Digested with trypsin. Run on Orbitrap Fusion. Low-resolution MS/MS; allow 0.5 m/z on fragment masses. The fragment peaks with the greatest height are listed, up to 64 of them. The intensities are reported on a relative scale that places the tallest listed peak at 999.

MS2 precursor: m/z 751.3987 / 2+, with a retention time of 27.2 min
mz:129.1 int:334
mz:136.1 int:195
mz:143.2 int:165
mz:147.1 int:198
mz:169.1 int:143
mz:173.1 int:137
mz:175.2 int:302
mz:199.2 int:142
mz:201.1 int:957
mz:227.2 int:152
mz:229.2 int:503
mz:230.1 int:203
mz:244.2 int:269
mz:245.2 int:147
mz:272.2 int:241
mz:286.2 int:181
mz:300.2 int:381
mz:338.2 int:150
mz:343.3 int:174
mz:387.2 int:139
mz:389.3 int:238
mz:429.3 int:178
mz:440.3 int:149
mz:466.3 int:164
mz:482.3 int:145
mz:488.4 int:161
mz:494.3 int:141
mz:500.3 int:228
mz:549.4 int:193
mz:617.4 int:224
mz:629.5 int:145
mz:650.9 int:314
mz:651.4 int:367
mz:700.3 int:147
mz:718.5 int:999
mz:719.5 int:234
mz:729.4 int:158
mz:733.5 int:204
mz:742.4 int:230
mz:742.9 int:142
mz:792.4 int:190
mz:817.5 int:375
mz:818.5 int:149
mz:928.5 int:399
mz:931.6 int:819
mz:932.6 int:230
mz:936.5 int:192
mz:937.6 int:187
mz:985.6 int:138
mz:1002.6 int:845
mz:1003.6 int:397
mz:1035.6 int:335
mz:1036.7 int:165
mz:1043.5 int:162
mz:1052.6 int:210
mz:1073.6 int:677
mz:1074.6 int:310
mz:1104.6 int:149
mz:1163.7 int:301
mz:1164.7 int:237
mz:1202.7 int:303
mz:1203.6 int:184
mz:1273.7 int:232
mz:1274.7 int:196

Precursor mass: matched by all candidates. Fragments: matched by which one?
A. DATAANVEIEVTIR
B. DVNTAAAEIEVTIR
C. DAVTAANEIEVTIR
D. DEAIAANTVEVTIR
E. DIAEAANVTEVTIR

Best fit: E
Matched b and y ions by option: 4 for A, 5 for B, 6 for C, 13 for D and 16 for E.

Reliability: 99%
What each peak is: 175.2 (y1), 201.1 (a2), 229.2 (b2), 272.2 (a3), 300.2 (b3), 389.3 (y3), 429.3 (b4), 466.3 (y8^2), 482.3 (b5-H2O), 488.4 (y4), 500.3 (b5), 617.4 (y5), 718.5 (y6), 719.5 (y6 iso1), 742.4 (parent-H2O^2), 817.5 (y7), 818.5 (y7 iso1), 931.6 (y8), 932.6 (y8 iso1), 985.6 (y9-NH3), 1002.6 (y9), 1003.6 (y9 iso1), 1073.6 (y10), 1074.6 (y10 iso1), 1202.7 (y11), 1203.6 (y11 iso1), 1273.7 (y12), 1274.7 (y12 iso1)